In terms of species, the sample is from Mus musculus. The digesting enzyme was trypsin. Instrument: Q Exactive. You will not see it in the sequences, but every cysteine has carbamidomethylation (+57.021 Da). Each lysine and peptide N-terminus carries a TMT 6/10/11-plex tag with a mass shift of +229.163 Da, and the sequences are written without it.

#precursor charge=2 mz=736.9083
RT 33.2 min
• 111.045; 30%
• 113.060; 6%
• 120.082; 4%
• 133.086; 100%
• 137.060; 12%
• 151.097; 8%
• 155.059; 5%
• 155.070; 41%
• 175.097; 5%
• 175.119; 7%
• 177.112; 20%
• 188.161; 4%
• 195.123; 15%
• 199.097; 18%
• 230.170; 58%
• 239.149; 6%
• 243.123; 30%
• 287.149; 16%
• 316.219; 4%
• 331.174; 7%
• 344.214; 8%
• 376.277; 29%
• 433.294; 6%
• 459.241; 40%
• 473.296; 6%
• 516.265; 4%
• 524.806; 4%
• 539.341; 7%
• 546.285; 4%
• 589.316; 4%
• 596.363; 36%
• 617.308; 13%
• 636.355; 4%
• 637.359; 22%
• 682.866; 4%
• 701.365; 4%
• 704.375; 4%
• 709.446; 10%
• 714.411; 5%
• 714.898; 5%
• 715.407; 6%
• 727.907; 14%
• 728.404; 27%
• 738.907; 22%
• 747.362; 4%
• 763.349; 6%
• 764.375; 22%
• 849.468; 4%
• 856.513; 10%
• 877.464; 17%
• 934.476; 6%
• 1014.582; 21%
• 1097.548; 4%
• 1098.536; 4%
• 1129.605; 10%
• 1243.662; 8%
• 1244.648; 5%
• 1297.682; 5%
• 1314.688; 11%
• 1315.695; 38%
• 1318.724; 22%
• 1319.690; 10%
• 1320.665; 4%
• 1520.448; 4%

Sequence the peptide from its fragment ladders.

For the precursor at m/z 736.9083 in charge state 2+, the neutral mass is 1471.802 Da.

In the y series, reading runs from the C-terminus and begins at water plus a proton (19.018):
y1 376.277: +357.259 = K(+229.16)
y2 539.341: +163.064 = Y
y3 596.363: +57.022 = G
y4 709.446: +113.083 = L/I
y5 856.513: +147.067 = F
y7 1014.582: +158.069 = a gap that fits A + S, or G + T (order open)
y8 1129.605: +115.023 = D
Intact peptide (MH+) less the final y ion: 343.20 = N with the terminal +229.16

The b ions, taken from the N-terminus, build up from a proton (1.007):
b1 344.214: +343.207 = N with the terminal +229.16
b2 459.241: +115.027 = D
b3 516.265: +57.024 = G
b4 617.308: +101.043 = T
b5 764.375: +147.067 = F
b6 877.464: +113.089 = L/I
b7 934.476: +57.012 = G
b8 1097.548: +163.072 = Y
From the last b ion to the whole peptide (MH+ - H2O): 357.25 = K(+229.16)

Calculated mass 1471.808 Da; matched peptide NDGTFIGYK. The steps do not tell L from I, so the letters chosen there are not shown by the ladders.

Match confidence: 0.99
Interpreted peaks:
120.082	Imm-F
230.170	intact tag
316.219	a1
344.214	b1
376.277	y1
459.241	b2
516.265	b3
539.341	y2
589.316	a4
596.363	y3
617.308	b4
709.446	y4
727.907	prec-H2O²⁺
728.404	prec-NH3²⁺
747.362	b5-NH3
764.375	b5
849.468	a6
856.513	y5
877.464	b6
934.476	b7
1014.582	y7
1097.548	b8
1129.605	y8